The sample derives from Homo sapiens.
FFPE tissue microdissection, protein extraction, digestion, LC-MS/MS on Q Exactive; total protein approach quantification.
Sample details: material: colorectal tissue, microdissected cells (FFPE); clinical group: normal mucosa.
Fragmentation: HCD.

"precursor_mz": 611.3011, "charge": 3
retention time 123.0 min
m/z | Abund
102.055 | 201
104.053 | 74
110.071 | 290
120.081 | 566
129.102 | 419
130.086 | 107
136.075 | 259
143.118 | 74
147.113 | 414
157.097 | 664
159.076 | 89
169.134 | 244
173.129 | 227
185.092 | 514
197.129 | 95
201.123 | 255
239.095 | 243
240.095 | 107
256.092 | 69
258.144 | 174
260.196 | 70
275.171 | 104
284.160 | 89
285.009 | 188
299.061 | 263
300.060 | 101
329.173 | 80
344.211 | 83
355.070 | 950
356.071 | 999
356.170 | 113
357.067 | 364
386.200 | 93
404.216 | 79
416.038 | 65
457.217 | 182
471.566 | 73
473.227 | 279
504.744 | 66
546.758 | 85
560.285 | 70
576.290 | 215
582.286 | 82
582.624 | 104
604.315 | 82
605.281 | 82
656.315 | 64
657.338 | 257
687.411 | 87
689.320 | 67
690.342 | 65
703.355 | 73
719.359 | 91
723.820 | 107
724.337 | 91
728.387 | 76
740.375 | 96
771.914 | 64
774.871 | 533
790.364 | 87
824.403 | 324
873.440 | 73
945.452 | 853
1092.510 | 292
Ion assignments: 102.055 is immonium E | 110.071 is immonium H | 120.081 is immonium F | 129.102 is y1-H2O | 130.086 is y1-NH3 | 147.113 is y1 | 157.097 is a2 | 169.134 is int(PV-CO) | 173.129 is int(VT-CO) | 185.092 is b2 | 197.129 is int(PV) | 201.123 is int(VT) | 258.144 is y2-NH3 | 275.171 is y2 | 284.160 is b3 | 356.170 is int(FAH) | 386.200 is y3-H2O | 404.216 is y3 | 457.217 is int(TFAH) | 473.227 is y8++ | 546.758 is y9++ | 582.286 is y15+++ | 582.624 is y15+++ isotope | 719.359 is y6 | 724.337 is y12++ | 740.375 is b7 | 774.871 is y13++ | 824.403 is y14++ | 945.452 is y8 | 1092.510 is y9
Peptide call: SPVTFAHFPEDTVEQK [almost certain]
Mods: none | Theoretical neutral mass: 1830.8788 Da | Explained intensity: 57% | Protein's organism: Homo sapiens | Precursor neutral mass: 1830.881 Da